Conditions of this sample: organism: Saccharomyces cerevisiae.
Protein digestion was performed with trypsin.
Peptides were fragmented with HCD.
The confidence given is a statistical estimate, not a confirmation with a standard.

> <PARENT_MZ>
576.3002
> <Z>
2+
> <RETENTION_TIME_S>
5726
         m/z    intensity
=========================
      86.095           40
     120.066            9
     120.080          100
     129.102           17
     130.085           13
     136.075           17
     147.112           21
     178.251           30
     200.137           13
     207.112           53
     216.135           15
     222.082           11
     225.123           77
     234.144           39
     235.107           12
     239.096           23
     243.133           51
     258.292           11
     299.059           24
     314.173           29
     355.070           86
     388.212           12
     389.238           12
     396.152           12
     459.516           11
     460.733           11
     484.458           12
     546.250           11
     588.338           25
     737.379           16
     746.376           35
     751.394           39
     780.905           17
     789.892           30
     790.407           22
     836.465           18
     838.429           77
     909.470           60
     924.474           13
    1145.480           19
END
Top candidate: (+42.01)-SIASYAQELK
Certainty: confident
Could also be: none in contention
PTMs: acetylation on the N-terminus | Formula: C51H82N12O18 | Theoretical neutral mass: 1150.5870 Da | Precursor mass error: -1.0 ppm | Share of listed intensity explained: 48% | Cleavages seen: 6 of 9 | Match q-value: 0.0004 | Measured neutral mass: 1150.586 Da
Fragment ions:
immonium L/I	86.10
y1-H2O	129.10
y1-NH3	130.09
immonium Y	136.08
y1	147.11
internal YA-CO	207.11
b2-H2O	225.12
internal YA	235.11
b2	243.13
b3	314.17
y3	389.24
b5-H2O	546.25
y5	588.34
y6	751.39
y7	838.43
y8	909.47